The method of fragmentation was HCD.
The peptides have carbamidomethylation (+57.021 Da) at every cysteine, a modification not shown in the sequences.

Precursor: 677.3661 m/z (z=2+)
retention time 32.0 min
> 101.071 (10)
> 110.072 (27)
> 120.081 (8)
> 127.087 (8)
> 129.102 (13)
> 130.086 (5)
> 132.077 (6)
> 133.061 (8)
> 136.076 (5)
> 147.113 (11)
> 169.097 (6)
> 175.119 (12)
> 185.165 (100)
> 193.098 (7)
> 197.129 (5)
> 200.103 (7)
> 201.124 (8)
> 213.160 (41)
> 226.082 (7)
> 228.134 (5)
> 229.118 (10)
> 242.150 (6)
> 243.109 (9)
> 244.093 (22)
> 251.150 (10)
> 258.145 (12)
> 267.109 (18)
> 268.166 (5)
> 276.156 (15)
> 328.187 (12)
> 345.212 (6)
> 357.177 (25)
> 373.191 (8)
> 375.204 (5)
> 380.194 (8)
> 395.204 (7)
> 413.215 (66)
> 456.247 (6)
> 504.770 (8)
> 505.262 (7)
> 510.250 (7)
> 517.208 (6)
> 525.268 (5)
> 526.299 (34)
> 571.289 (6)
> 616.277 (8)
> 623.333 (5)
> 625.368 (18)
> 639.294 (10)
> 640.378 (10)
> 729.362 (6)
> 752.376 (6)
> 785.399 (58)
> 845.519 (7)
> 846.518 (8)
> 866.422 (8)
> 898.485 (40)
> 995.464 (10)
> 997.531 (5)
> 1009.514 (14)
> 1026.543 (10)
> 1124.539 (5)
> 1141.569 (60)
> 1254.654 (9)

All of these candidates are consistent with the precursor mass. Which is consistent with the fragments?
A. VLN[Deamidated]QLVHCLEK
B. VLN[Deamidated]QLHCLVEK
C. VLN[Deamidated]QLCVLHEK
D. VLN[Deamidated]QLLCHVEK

C - VLN[Deamidated]QLCVLHEK. Count of matched b and y ions: 11 for A, 12 for B, 15 for C and 11 for D.

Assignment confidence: 99%
Peak annotations:
147.11: y1
276.16: y2
413.22: y3
526.30: y4
625.37: y5
785.40: y6
898.49: y7
1026.54: y8
1141.57: y9
571.29: y9^2
1254.65: y10
213.16: b2
328.19: b3
456.25: b4
729.36: b6
129.10: y1-H2O
130.09: y1-NH3
258.15: y2-H2O
395.20: y3-H2O
1009.51: y8-NH3
504.77: y8-H2O^2
505.26: y8-NH3^2
1124.54: y9-NH3
185.17: a2
201.12: int. LN[Deamidated]-CO
229.12: int. LN[Deamidated]
242.15: int. QL
244.09: int. N[Deamidated]Q
251.15: int. LH
267.11: int. HE
357.18: int. LN[Deamidated]Q
373.19: int. LCV
380.19: int. LHE
510.25: int. CVLH
517.21: int. N[Deamidated]QLC
101.07: imm Q
110.07: imm H